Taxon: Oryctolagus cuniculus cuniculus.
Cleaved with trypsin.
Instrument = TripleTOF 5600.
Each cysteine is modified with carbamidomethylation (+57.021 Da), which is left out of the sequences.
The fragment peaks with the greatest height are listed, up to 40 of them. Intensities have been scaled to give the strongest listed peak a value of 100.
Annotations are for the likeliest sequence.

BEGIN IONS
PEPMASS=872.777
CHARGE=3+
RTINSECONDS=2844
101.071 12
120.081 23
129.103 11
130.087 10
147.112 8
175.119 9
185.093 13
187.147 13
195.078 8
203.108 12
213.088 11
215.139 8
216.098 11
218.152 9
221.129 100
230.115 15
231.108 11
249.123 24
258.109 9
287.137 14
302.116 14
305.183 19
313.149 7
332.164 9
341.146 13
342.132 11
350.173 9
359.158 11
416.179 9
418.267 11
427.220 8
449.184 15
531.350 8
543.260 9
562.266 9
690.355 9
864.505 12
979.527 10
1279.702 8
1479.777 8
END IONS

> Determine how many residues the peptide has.
Number of residues: 23.

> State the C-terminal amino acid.
Lysine, i.e. K.

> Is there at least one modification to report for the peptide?
No, none.

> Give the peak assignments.
a2 = 221.129; b2 = 249.123; F immonium = 120.081; y3 = 305.183; int. TQ = 230.115; int. DWF = 449.184; int. TNA = 287.137; int. DW = 302.116; int. TQE-H2O = 341.146; Q immonium = 101.071; y7 = 864.505; y1-H2O = 129.103; int. TQE = 359.158; y4 = 418.267; int. TN = 216.098; y8 = 979.527; y1-NH3 = 130.087; y2 = 218.152; b3 = 350.173; b3-H2O = 332.164; int. QE = 258.109; int. DWFL = 562.266; int. TNAE = 416.179; y11 = 1279.702; y1 = 147.112; y5 = 531.350; int. TI = 215.139; y13 = 1479.777

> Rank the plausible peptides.
- TFTTQETITNAETAKDWFLLSAK (prob. 99%)

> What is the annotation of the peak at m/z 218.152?
Ion: y2. m/z: 218.152. Corresponds to the last 2 residues (AK), charge 1+.

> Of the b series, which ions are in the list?
b2 and b3.